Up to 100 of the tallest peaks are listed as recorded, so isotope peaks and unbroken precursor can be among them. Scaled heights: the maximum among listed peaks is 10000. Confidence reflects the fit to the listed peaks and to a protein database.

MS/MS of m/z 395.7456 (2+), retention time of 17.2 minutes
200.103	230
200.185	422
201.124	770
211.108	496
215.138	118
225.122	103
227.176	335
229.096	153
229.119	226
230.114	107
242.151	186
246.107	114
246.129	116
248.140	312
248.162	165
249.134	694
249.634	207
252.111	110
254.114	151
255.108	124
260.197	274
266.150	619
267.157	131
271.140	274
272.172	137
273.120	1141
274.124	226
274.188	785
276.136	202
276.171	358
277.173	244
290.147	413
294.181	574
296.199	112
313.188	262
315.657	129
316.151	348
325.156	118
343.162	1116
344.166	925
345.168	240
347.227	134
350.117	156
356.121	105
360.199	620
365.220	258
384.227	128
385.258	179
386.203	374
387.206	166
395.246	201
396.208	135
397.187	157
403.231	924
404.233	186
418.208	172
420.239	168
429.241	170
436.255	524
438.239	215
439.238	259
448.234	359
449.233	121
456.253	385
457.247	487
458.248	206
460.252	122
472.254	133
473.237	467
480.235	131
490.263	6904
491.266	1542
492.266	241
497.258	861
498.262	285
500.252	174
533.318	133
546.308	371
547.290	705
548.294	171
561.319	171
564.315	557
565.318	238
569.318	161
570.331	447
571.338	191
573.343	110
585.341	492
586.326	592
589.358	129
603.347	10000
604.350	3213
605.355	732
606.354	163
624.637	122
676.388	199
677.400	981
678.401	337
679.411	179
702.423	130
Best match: ILQAAFK, probability 90%
Formula: C38H63N9O9 | Precursor error: +2.2 ppm | Cleavages seen: 5 of 6 | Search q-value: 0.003 | Measured neutral mass: 789.477 Da | Residues whose order the peaks leave open: F6-K7
Fragment matches: 227.18 -> b2 | 276.17 -> y2-H2O | 294.18 -> y2 | 365.22 -> y3 | 436.26 -> y4 | 547.29 -> y5-NH3 | 548.29 -> y5-NH3 iso1 | 564.32 -> y5 | 565.32 -> y5 iso1 | 677.40 -> y6 | 678.40 -> y6 iso1 | 679.41 -> y6 iso2

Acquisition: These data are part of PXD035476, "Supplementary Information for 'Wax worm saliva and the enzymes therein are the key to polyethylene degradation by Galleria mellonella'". Organism(s): Galleria mellonella. Recorded for this sample: material: saliva; time: larva; medium: beeswax. The sample was digested using trypsin. The peptides were measured on Q Exactive HF.